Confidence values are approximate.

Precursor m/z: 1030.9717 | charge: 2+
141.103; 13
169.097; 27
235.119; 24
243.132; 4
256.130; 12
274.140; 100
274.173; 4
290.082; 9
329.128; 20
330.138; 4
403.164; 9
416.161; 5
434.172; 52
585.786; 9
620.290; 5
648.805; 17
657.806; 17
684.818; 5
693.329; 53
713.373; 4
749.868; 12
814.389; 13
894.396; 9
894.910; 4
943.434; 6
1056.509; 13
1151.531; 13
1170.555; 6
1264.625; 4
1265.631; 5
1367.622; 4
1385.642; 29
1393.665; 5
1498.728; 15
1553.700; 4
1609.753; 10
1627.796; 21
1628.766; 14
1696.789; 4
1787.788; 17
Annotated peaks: 141.103 = int(PA-CO) | 169.097 = int(PA) | 235.119 = b2 | 243.132 = int(IE) | 256.130 = y3-H2O | 274.140 = y3 | 290.082 = int(EC(cam)) | 329.128 = int(C(cam)PA) | 330.138 = int(NSGA) | 403.164 = int(IEC(cam)) | 416.161 = y4-H2O | 434.172 = y4 | 585.786 = b10 2+ | 620.290 = b11-H2O 2+ | 648.805 = b12-H2O 2+ | 657.806 = b12 2+ | 684.818 = b13-NH3 2+ | 693.329 = b13 2+ | 713.373 = b6 | 749.868 = b14 2+ | 814.389 = b15 2+ | 894.396 = b16 2+ | 943.434 = b8 | 1056.509 = b9 | 1170.555 = b10 | 1367.622 = b13-H2O | 1385.642 = b13 | 1498.728 = b14 | 1609.753 = b15-H2O | 1787.788 = b16
Ranked matches: {"HPHDIIDDINSGAIEC(cam)PAS": "confident"}
Modified residues: carbamidomethylation on C16
Elemental formula: C86H133N25O32S
Theoretical neutral mass: 2059.9269 Da
Share of listed intensity explained: 87%
Cleavages seen: 10 of 18
Taxon: Gallus gallus
Precursor neutral mass: 2059.929 Da
Order not fixed by the main ion series: H1-P2, H3-I6, S11-G12, P17-S19

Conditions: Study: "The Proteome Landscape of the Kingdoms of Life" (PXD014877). Experimental condition: organism: Gallus gallus; fraction: high-pH fraction 7. enzyme=trypsin. Peptides were fragmented with HCD and the spectra were recorded on Q Exactive.